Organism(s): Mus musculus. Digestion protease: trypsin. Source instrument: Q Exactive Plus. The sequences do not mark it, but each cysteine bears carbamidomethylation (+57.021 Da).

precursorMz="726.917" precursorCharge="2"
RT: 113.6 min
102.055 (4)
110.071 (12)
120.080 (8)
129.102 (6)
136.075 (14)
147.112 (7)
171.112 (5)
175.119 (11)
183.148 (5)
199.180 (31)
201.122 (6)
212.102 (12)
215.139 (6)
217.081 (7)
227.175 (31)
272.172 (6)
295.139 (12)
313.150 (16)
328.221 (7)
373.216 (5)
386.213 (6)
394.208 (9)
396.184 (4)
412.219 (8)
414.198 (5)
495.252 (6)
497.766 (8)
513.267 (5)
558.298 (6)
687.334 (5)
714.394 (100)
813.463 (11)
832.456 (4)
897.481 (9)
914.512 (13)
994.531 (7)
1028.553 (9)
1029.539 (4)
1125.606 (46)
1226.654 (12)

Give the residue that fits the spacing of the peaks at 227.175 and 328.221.
The residue mass of threonine (T) is 101.048, which matches the gap of 101.046.

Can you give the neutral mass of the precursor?
The m/z less the proton mass (1.00728), all multiplied by 2, is 1451.819 Da.

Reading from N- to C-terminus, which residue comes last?
Arginine (R)

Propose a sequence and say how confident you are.
* IITPNTVPMLTPR (secure)

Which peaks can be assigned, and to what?
* 175.119 = y1
* 272.172 = y2
* 373.216 = y3
* 714.394 = y6
* 813.463 = y7
* 914.512 = y8
* 1028.553 = y9
* 1125.606 = y10
* 1226.654 = y11
* 227.175 = b2
* 328.221 = b3
* 897.481 = y8-NH3
* 199.180 = a2
* 201.122 = TV internal
* 212.102 = PN internal
* 215.139 = IT internal
* 295.139 = TPN-H2O internal
* 313.150 = TPN internal
* 412.219 = PNTV internal
* 414.198 = TPNT internal